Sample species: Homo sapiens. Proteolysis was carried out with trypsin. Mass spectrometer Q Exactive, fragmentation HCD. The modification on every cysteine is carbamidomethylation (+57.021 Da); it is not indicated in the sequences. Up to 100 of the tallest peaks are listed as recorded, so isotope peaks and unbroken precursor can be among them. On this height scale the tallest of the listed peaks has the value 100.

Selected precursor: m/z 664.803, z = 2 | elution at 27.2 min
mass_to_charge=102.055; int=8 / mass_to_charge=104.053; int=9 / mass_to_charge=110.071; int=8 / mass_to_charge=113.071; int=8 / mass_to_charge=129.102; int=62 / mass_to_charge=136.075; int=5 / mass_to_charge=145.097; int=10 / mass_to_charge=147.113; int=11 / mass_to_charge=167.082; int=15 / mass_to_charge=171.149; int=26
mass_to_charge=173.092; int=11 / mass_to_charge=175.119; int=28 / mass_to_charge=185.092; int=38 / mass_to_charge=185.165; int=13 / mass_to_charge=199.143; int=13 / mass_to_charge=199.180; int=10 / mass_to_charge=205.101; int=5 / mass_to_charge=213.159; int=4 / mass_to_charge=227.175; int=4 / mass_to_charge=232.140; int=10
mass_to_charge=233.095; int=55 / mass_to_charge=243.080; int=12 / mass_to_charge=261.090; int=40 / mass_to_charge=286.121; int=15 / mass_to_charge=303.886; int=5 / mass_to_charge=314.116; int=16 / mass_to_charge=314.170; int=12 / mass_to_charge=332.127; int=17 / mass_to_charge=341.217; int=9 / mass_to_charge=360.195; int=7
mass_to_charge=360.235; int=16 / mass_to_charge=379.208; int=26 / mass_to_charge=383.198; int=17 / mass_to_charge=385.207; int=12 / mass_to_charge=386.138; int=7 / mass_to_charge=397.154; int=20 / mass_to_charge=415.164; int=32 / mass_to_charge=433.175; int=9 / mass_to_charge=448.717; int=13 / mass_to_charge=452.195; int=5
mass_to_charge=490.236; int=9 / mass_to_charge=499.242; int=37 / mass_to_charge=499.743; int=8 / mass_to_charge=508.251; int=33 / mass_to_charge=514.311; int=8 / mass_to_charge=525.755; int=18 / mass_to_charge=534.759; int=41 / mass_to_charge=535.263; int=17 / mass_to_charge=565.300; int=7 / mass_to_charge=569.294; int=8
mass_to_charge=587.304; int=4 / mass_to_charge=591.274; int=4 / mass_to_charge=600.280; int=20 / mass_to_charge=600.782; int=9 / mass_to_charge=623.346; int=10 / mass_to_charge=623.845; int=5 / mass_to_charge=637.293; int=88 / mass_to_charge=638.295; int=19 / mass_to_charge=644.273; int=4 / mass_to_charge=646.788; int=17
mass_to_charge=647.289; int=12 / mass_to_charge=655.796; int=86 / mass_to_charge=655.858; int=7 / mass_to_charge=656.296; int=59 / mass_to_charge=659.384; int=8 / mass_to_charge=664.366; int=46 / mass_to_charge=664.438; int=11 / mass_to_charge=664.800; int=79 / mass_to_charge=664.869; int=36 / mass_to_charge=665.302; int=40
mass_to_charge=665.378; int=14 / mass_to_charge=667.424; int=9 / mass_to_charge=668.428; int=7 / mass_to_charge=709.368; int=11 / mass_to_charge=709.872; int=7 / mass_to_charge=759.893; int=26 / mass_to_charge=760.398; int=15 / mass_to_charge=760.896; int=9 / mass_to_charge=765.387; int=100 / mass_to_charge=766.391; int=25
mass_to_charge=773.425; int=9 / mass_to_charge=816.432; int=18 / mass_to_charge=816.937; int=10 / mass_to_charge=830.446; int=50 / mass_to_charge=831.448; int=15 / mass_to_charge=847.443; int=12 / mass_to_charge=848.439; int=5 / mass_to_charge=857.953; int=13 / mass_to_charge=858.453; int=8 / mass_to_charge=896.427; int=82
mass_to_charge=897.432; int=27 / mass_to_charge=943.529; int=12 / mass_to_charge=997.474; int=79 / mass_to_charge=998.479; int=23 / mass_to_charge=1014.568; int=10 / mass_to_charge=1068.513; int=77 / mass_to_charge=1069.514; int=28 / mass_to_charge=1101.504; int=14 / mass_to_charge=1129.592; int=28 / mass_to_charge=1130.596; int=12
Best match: EMATMKEEFGR
How sure: 0.99
PTMs: none | Molecular formula: C55H89N15O19S2 | Monoisotopic mass: 1327.5901 Da | Share of listed intensity explained: 62% | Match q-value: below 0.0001 | From protein: Myosin-6 (MYH6, P13533) | Position in protein: 850-860 | Protein's organism: Homo sapiens | Order not shown by the fragments: none
Peak labels: 765.39 -> y6 | 637.29 -> y5 | 655.80 -> prec-H2O++ | 896.43 -> y7 | 997.47 -> y8 | 664.80 -> prec++ | 1068.51 -> y9 | 656.30 -> prec-H2O++ isotope | 233.10 -> a2 | 534.76 -> y9++ | 261.09 -> b2 | 665.30 -> prec++ isotope | 499.24 -> y8++ | 508.25 -> y4 | 415.16 -> b4-H2O | 175.12 -> y1 | 1069.51 -> y9 isotope | 897.43 -> y7 isotope | 379.21 -> y3 | 766.39 -> y6 isotope | 998.48 -> y8 isotope | 600.28 -> y10++ | 638.30 -> y5 isotope | 525.76 -> y9-H2O++ | 535.26 -> y9++ isotope | 332.13 -> b3 | 383.20 -> y6++ | 314.12 -> b3-H2O | 448.72 -> y7++ | 243.08 -> b2-H2O | 173.09 -> int AT | 232.14 -> y2 | 145.10 -> int AT-CO | 433.18 -> b4 | 600.78 -> y10++ isotope | 490.24 -> y4-H2O | 104.05 -> Imm-M | 102.06 -> a1 | 499.74 -> y8++ isotope | 591.27 -> y10-H2O++